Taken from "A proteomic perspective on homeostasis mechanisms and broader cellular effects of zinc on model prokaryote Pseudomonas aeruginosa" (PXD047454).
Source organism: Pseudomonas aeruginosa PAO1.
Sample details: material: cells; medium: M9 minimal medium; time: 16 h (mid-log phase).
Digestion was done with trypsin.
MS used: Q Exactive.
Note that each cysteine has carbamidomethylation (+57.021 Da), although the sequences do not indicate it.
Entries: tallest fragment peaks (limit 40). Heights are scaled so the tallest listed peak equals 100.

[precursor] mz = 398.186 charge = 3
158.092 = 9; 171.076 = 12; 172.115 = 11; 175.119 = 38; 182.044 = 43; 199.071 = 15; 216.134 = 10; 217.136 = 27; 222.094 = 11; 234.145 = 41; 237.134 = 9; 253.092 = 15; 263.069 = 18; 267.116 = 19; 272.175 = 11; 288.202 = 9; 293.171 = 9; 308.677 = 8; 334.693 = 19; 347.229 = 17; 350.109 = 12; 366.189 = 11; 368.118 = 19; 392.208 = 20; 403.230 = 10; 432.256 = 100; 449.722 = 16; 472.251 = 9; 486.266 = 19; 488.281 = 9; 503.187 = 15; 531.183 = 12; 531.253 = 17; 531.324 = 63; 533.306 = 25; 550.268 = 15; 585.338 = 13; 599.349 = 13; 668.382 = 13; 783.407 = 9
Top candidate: MYDDHVGSLR, probability 99%
PTMs: none | Calculated mass: 1191.5343 Da | Share of listed intensity explained: 50% | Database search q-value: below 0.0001 | Protein: Quinoprotein ethanol dehydrogenase (exaA, Q9Z4J7) | Residues: 494-503 | Species: Pseudomonas aeruginosa | Order not shown by the fragments: G7-S8
Explained peaks:
158.092 = 9 y1-17; 171.076 = 12 none; 172.115 = 11 none; 175.119 = 38 y1; 182.044 = 43 none; 199.071 = 15 none; 216.134 = 10 none; 217.136 = 27 none; 222.094 = 11 none; 234.145 = 41 none; 237.134 = 9 HV internal; 253.092 = 15 DH internal; 263.069 = 18 none; 267.116 = 19 a2; 272.175 = 11 none; 288.202 = 9 y2; 293.171 = 9 none; 308.677 = 8 none; 334.693 = 19 y6^2; 347.229 = 17 none; 350.109 = 12 none; 366.189 = 11 none; 368.118 = 19 DDH internal; 392.208 = 20 y7^2; 403.230 = 10 none; 432.256 = 100 y4; 449.722 = 16 y8^2; 472.251 = 9 none; 486.266 = 19 none; 488.281 = 9 none; 503.187 = 15 none; 531.183 = 12 YDDH internal; 531.253 = 17 y9^2; 531.324 = 63 y5; 533.306 = 25 none; 550.268 = 15 none; 585.338 = 13 none; 599.349 = 13 none; 668.382 = 13 y6; 783.407 = 9 y7